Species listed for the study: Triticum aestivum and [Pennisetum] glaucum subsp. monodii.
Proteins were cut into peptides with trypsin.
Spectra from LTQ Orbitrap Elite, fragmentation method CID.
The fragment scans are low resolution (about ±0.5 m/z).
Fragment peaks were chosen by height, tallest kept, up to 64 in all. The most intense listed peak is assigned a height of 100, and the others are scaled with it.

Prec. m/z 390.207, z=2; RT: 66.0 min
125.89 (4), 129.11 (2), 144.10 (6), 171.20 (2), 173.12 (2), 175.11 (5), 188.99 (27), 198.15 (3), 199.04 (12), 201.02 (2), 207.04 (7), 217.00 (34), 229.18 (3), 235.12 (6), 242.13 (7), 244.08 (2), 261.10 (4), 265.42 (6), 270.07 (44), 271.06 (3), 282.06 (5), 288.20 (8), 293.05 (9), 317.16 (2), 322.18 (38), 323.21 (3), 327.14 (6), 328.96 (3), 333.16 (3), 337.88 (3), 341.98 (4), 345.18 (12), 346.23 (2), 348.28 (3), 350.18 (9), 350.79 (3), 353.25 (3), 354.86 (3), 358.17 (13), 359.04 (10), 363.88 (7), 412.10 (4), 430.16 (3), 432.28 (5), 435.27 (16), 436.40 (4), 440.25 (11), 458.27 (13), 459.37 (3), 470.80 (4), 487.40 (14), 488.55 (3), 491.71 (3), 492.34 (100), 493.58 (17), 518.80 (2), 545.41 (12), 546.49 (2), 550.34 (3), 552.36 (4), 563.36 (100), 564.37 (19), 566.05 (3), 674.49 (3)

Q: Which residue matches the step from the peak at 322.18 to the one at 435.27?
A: Observed 113.09, residue mass 113.08, matched to leucine or isoleucine (L/I).

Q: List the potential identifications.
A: {"DTAGIFR": "firm"}

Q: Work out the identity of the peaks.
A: 175.11 -> y1+, 322.18 -> y2+, 435.27 -> y3+, 492.34 -> y4+, 563.36 -> y5+, 217.00 -> b2+, 288.20 -> b3+, 345.18 -> b4+, 458.27 -> b5+, 199.04 -> b2-H2O+, 270.07 -> b3-H2O+, 327.14 -> b4-H2O+, 440.25 -> b5-H2O+, 188.99 -> a2+, 436.40 -> y3+ M+1, 459.37 -> b5+ M+1, 564.37 -> y5+ M+1

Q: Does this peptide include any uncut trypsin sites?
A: Count: 0.